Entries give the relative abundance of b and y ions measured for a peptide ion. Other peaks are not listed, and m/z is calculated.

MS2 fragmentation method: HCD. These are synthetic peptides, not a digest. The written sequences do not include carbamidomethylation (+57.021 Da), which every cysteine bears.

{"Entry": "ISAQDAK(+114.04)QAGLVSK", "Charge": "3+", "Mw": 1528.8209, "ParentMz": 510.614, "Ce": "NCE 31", "data": [[147.11,17.00,"y1"],[201.12,32.01,"b2"],[234.14,58.01,"y2"],[333.21,27.00,"y3"],[351.71,1.00,"y7^2"],[400.22,5.00,"b4"],[414.71,3.00,"b7^2"],[446.30,7.00,"y4"],[472.78,13.00,"y8^2"],[478.74,1.00,"b8^2"],[503.32,49.00,"y5"],[508.30,9.00,"y9^2"],[514.26,2.00,"b9^2"],[515.25,6.00,"b5"],[565.81,13.00,"y10^2"],[574.36,60.99,"y6"],[586.28,5.00,"b6"],[599.31,1.00,"b11^2"],[629.84,17.00,"y11^2"],[665.36,38.99,"y12^2"],[702.41,49.00,"y7"],[708.88,100.00,"y13^2"],[828.42,4.00,"b7"],[944.55,20.00,"y8"],[1015.59,14.00,"y9"],[1084.54,6.00,"b10"],[1130.62,27.00,"y10"],[1258.68,2.00,"y11"]]}

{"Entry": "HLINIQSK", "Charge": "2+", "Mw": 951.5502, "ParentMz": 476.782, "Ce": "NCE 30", "data": [[147.11,18.01,"y1"],[234.14,46.00,"y2"],[251.15,100.00,"b2"],[296.18,4.00,"b5^2"],[362.20,17.00,"y3"],[364.23,15.00,"b3"],[475.29,13.00,"y4"],[478.28,49.00,"b4"],[589.33,25.00,"y5"],[591.36,32.01,"b5"],[702.41,99.02,"y6"],[719.42,15.00,"b6"],[806.45,5.00,"b7"],[815.50,50.98,"y7"]]}

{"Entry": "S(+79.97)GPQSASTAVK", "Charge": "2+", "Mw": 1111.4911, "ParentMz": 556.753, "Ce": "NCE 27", "data": [[147.11,18.01,"y1"],[246.18,8.00,"y2"],[317.22,4.00,"y3"],[322.08,1.00,"b3"],[418.27,4.00,"y4"],[444.74,52.00,"y9^2"],[450.14,3.00,"b4"],[473.25,6.00,"y10^2"],[505.30,15.00,"y5"],[537.17,2.00,"b5"],[576.34,24.00,"y6"],[663.37,46.00,"y7"],[791.43,100.00,"y8"],[888.48,4.00,"y9"],[945.50,4.00,"y10"]]}

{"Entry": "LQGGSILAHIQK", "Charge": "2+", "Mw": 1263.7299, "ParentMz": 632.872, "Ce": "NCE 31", "data": [[147.11,10.00,"y1"],[242.15,41.99,"b2"],[275.17,8.00,"y2"],[299.17,6.00,"b3"],[356.19,2.00,"b4"],[388.26,9.00,"y3"],[443.22,2.00,"b5"],[483.79,1.00,"y9^2"],[512.30,6.00,"y10^2"],[525.31,21.00,"y4"],[556.31,1.00,"b6"],[576.33,8.00,"y11^2"],[596.35,20.00,"y5"],[709.44,22.00,"y6"],[822.52,7.00,"y7"],[877.49,12.00,"b9"],[909.55,7.00,"y8"],[966.57,9.00,"y9"],[990.57,3.00,"b10"],[1023.59,100.00,"y10"],[1118.63,3.00,"b11"],[1151.65,2.00,"y11"]]}

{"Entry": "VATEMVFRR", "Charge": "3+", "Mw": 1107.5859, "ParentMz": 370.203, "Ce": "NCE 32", "data": [[171.11,18.01,"b2"],[175.12,100.00,"y1"],[239.65,3.00,"y3^2"],[289.18,5.00,"y4^2"],[331.22,5.00,"y2"],[354.70,37.99,"y5^2"],[419.22,17.00,"y6^2"],[469.75,64.99,"y7^2"],[478.29,10.00,"y3"],[505.27,75.98,"y8^2"],[577.36,8.00,"y4"],[708.40,8.00,"y5"],[837.44,7.00,"y6"]]}

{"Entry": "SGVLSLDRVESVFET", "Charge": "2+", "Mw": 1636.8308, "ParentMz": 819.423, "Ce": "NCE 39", "data": [[120.07,46.44,"y1"],[145.06,14.28,"b2"],[244.13,100.00,"b3"],[357.21,16.66,"b4"],[396.18,5.95,"y3"],[414.73,3.57,"b8^2"],[444.25,14.28,"b5"],[557.33,2.38,"b6"],[572.30,2.38,"b11^2"],[672.36,10.71,"b7"],[828.46,33.33,"b8"],[927.53,8.33,"b9"],[966.49,9.52,"y8"],[1056.57,53.56,"b10"],[1081.52,7.14,"y9"],[1143.60,64.31,"b11"],[1194.60,9.52,"y10"],[1242.67,32.15,"b12"],[1281.63,21.42,"y11"],[1389.74,9.52,"b13"],[1394.72,7.14,"y12"]]}

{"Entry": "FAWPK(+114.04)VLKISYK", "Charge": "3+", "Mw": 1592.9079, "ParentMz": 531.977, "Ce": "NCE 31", "data": [[147.11,3.00,"y1"],[219.11,10.00,"b2"],[310.18,2.00,"y2"],[397.21,4.00,"y3"],[405.19,2.00,"b3"],[510.29,3.00,"y4"],[546.84,4.00,"y8^2"],[595.37,100.00,"y9^2"],[638.39,3.00,"y5"],[688.41,54.00,"y10^2"],[723.93,13.00,"y11^2"],[751.47,3.00,"y6"],[850.54,3.00,"y7"],[1092.68,2.00,"y8"],[1189.73,4.00,"y9"]]}

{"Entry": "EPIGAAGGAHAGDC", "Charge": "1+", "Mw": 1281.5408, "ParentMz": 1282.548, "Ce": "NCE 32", "data": [[179.05,6.00,"y1"],[294.08,4.00,"y2"],[422.13,10.00,"y4"],[468.25,5.00,"b5"],[539.28,6.00,"b6"],[559.19,100.00,"y5"],[596.30,4.00,"b7"],[630.23,21.00,"y6"],[653.33,7.00,"b8"],[687.25,22.00,"y7"],[724.36,16.00,"b9"],[744.27,52.00,"y8"],[815.31,18.99,"y9"],[861.42,35.01,"b10"],[932.46,25.00,"b11"],[943.37,37.99,"y11"],[989.48,5.00,"b12"],[1056.45,10.00,"y12"],[1104.51,16.00,"b13"],[1153.51,18.99,"y13"]]}